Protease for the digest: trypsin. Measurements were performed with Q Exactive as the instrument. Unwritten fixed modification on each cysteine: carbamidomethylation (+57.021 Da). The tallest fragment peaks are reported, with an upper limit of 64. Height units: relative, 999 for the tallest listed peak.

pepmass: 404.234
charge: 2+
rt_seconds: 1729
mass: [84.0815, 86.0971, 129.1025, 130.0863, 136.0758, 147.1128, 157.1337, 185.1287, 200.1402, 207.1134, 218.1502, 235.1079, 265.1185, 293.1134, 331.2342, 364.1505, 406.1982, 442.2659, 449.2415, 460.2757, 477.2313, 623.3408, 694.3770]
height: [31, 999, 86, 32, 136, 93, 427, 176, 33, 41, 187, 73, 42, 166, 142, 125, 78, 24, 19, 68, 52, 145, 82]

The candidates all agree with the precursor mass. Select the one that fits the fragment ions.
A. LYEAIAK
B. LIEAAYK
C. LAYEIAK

(C)

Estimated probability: 0.99
Ion assignments:
- 86.0971: L/I immonium
- 157.1337: a2
- 218.1502: y2
- 185.1287: b2
- 293.1134: internal YE
- 623.3408: y5
- 331.2342: y3
- 136.0758: Y immonium
- 364.1505: internal AYE
- 147.1128: y1
- 129.1025: y1-H2O
- 694.3770: y6
- 406.1982: internal YEI
- 235.1079: internal AY
- 460.2757: y4
- 477.2313: b4
- 265.1185: internal YE-CO
- 207.1134: internal AY-CO
- 200.1402: y2-H2O
- 130.0863: y1-NH3
- 84.0815: K-NH3 immonium
- 442.2659: y4-H2O
- 449.2415: a4